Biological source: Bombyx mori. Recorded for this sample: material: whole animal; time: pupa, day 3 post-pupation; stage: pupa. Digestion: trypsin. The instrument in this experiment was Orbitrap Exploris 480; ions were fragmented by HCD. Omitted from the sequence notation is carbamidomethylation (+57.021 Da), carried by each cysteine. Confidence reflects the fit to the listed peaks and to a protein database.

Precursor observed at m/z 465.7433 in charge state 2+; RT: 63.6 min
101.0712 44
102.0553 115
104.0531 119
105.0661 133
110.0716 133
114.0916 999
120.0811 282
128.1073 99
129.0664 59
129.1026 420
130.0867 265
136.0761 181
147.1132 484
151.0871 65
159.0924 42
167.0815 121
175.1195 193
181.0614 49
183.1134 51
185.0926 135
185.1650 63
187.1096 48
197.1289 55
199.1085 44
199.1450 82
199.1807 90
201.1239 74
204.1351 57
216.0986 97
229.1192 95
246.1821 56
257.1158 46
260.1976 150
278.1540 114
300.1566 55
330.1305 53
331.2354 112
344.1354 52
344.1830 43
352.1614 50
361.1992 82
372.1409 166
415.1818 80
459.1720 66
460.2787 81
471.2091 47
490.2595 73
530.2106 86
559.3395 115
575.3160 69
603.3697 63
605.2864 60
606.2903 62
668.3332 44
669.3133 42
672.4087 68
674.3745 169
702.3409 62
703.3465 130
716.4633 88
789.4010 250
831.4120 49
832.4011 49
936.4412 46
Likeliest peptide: [+42.0106]-VDDVEALK (fairly confident, 90%)
Elemental formula: C40H67N9O16
Theoretical neutral mass: 929.4706 Da
Mass error: +1.6 ppm
Intensity explained: 49%
Protein match: Alpha-1,4 glucan phosphorylase (100144545, B2CMB5)
Neutral mass: 929.472 Da
Peak identities: imm. E 102.0553 | a1 114.0916 | y1-H2O 129.1026 | y1-NH3 130.0867 | y1 147.1132 | a2 229.1192 | b2 257.1158 | y2 260.1976 | int. VEA 300.1566 | int. DDV 330.1305 | y3 331.2354 | b3 372.1409 | int. DVEA 415.1818 | int. DDVE 459.1720 | y4 460.2787 | b4 471.2091 | y6 674.3745 | y7 789.4010